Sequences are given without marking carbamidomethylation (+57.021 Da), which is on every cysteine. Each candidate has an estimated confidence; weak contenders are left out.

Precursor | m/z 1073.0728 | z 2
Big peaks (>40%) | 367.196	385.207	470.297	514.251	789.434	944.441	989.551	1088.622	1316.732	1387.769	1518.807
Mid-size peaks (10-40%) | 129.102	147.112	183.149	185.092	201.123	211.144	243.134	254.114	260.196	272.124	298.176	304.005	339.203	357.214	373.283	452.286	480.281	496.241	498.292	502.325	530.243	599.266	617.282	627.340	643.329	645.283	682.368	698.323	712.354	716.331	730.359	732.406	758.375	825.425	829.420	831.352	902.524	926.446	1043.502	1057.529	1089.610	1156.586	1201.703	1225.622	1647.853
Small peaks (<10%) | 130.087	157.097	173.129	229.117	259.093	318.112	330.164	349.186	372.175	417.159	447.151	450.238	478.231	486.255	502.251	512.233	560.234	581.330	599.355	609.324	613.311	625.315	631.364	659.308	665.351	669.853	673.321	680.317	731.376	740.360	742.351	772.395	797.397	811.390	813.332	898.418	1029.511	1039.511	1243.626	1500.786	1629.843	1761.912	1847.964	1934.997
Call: LPSSIEMADLVSIGTEELIK
Assignment confidence: 0.99
Next best: none
Monoisotopic mass: 2144.1286 Da
Intensity explained: 74%
Backbone bonds with an ion: 18 of 19
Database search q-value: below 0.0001
Protein: Flagellar biosynthesis sigma factor (fliA, A0AAI8ML94)
Taxon: Helicobacter cinaedi
Measured neutral mass: 2144.131 Da
Residues whose order the peaks leave open: L1-P2
Assignments: y1 147.112; y2 260.196; y3 373.283; y4 502.325; y5 631.364; y6 732.406; y7 789.434; y8 902.524; y9 989.551; y10 1088.622; y11 1201.703; y12 1316.732; y13 1387.769; y14 1518.807; y15 1647.853; y17 1847.964; y18 1934.997; b2 211.144; b3 298.176; b4 385.207; b5 498.292; b6 627.340; b7 758.375; b8 829.420; b9 944.441; b10 1057.529; b11 1156.586; b12 1243.626; y1-H2O 129.102; y1-NH3 130.087; y14-H2O 1500.786; y15-H2O 1629.843; b4-H2O 367.196; b5-H2O 480.281; b6-H2O 609.324; b7-H2O 740.360; b8-H2O 811.390; b10-H2O 1039.511; b12-H2O 1225.622; a2 183.149; a4 357.214; a5 470.297; int PS-CO 157.097; int SI-CO 173.129; int PS 185.092; int SI 201.123; int DL 229.117; int IE 243.134; int PSS-H2O 254.114; int EE 259.093; int PSS 272.124; int MAD 318.112; int SIE 330.164; int EEL 372.175; int GTEE 417.159; int EMAD 447.151; int PSSIE 514.251

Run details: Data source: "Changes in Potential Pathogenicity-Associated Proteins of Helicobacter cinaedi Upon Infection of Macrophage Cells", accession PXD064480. Organism: Helicobacter cinaedi CCUG 18818 = ATCC BAA-847. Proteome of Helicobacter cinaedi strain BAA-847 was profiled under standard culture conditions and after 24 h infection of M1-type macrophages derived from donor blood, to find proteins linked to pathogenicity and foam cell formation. Experimental condition: strain: ATCC BAA-847. Peptides were generated by digestion with trypsin. The instrument in this experiment was Q Exactive HF.